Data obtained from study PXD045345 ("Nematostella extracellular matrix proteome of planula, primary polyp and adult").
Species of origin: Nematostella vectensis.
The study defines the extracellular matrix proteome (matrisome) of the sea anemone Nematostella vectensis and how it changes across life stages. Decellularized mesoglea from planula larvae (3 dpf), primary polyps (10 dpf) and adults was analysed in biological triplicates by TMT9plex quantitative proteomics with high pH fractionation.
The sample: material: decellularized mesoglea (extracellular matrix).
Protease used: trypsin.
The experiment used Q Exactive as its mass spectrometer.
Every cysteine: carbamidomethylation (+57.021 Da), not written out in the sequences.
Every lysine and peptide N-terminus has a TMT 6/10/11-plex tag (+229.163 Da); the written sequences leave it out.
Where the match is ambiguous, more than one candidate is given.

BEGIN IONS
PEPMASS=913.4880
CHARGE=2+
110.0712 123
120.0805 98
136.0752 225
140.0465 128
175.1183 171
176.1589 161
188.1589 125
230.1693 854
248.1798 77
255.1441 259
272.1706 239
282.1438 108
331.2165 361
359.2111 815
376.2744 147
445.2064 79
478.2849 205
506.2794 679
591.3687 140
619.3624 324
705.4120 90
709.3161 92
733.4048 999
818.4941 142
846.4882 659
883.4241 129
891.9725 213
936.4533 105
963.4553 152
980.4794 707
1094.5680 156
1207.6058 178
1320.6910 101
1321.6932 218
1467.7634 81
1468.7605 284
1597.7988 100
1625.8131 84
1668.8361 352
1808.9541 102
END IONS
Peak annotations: 175.1183 y1 +R, 272.1706 y2 +P, 883.4241 y7, 980.4794 y8 +P, 1207.6058 y10 +NL, 1320.6910 y11 +I, 1467.7634 y12 +F, 359.2111 b1 +E, 506.2794 b2 +F, 619.3624 b3 +I, 733.4048 b4 +N, 846.4882 b5 +L, 255.1441 y2-NH3, 963.4553 y8-NH3, 331.2165 a1, 478.2849 a2, 591.3687 a3, 705.4120 a4, 818.4941 a5, 282.1438 PPS internal, 445.2064 PPSY internal, 709.3161 PPSYYT internal, 120.0805 immonium F, 136.0752 immonium Y, 230.1693 whole tag
Candidates, best first:
1. EFINLPPSYYTPR, very strong
Modifications: only the fixed ones; Molecular formula: C84[13C]4H129N18[15N]O23; Bond coverage: 8 of 12; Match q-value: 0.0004; Protein: MACPF domain-containing protein (NEMVEDRAFT_v1g196263, A7RF41)